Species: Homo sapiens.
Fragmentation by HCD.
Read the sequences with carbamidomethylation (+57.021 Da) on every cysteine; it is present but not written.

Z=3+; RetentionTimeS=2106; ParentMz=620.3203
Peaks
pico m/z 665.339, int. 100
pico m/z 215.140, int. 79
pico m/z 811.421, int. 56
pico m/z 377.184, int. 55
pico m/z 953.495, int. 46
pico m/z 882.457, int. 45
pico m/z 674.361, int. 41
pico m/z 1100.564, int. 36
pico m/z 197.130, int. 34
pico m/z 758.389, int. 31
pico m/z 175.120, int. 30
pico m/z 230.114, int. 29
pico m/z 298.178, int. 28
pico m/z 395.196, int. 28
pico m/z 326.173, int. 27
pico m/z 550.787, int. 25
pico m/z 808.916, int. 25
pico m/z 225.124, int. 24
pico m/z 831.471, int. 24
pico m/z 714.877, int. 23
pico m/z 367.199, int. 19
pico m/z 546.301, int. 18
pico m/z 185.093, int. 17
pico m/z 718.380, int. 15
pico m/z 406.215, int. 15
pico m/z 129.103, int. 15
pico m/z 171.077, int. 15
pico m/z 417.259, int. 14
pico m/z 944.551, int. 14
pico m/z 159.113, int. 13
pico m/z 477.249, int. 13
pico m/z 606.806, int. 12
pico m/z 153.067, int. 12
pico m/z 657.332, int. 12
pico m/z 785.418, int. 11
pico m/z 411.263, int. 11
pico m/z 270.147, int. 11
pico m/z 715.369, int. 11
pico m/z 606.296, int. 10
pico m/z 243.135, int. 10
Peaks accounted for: y1 (175.120), y3 (417.259), y4 (546.301), y5 (674.361), y6 (811.421), y6(2+) (406.215), y7 (882.457), y8 (953.495), y8(2+) (477.249), y9 (1100.564), y9(2+) (550.787), y11(2+) (665.339), y12(2+) (714.877), y13(2+) (758.389), y14(2+) (808.916), b2 (243.135), b12(2+) (657.332), y10-17(2+) (606.296), b2-18 (225.124), b3-18 (326.173), a2 (215.140), int TQ (230.114), int TQF (377.184)
Interpretation: ELTSVTQFAAHQENKR
Confidence: near certain
Formula: C79H127N25O27; Calculated monoisotopic mass: 1857.9333 Da; Bonds covered: 12 of 15; Organism: Homo sapiens; Measured neutral mass: 1857.939 Da; Stretches of unproven order: E1-L2, T6-Q7, N14-K15